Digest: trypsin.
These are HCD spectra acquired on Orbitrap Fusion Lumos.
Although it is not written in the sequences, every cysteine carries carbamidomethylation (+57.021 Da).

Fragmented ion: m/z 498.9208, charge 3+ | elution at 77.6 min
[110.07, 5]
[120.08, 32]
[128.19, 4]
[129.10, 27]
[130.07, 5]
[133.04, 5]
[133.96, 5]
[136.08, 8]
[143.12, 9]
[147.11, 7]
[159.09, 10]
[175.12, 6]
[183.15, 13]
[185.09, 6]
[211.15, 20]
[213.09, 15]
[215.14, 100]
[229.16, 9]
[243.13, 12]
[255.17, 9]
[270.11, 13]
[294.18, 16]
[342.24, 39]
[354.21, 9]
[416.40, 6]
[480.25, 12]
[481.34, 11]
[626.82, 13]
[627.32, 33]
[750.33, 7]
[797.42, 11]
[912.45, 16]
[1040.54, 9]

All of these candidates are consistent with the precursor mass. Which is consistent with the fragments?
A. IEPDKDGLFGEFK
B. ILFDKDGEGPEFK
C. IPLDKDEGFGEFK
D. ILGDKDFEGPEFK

A.

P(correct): 99%
Identified fragments: imm(F) (120.08) | y1-H2O (129.10) | y1 (147.11) | internal PD-CO (185.09) | internal PD (213.09) | a2 (215.14) | b2 (243.13) | y2 (294.18) | y4 (480.25) | y11++ (626.82) | y5 (627.32) | y7 (797.42) | y8 (912.45) | y9 (1040.54)